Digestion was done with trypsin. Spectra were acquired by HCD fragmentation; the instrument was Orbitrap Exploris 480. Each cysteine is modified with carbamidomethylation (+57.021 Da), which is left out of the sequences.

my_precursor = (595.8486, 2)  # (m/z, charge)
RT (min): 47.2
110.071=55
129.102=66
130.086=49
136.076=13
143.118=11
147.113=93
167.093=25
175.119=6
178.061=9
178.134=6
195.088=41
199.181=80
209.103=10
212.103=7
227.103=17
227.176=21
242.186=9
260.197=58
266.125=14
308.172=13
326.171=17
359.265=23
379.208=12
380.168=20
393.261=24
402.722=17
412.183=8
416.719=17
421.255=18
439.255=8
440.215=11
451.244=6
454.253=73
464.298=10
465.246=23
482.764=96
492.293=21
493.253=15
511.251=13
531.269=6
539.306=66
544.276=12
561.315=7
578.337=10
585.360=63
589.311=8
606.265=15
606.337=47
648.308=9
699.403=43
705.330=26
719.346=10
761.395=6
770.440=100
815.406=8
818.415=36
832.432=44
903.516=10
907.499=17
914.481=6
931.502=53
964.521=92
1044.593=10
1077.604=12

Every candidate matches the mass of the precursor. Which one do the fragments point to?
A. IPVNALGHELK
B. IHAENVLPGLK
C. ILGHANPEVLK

Option C: ILGHANPEVLK.

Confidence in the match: 99%
Peaks accounted for: 110.071 is Imm-H, 129.102 is y1-H2O, 130.086 is y1-NH3, 147.113 is y1, 167.093 is int GH-CO, 195.088 is int GH, 199.181 is a2, 209.103 is int HA, 212.103 is int NP, 227.103 is int PE, 227.176 is b2, 242.186 is y2-H2O, 260.197 is y2, 266.125 is int GHA, 308.172 is int LGH, 326.171 is int PEV, 359.265 is y3, 379.208 is int LGHA, 380.168 is int GHAN, 393.261 is a4, 412.183 is int ANPE, 416.719 is b8 2+, 421.255 is b4, 439.255 is int PEVL, 440.215 is int NPEV, 454.253 is y8 2+, 464.298 is a5, 482.764 is y9 2+, 492.293 is b5, 539.306 is y10 2+, 578.337 is a6, 585.360 is y5, 589.311 is b6-NH3, 606.337 is b6, 699.403 is y6, 770.440 is y7, 815.406 is b8-NH3, 832.432 is b8, 907.499 is y8, 914.481 is b9-NH3, 931.502 is b9, 964.521 is y9, 1044.593 is b10, 1077.604 is y10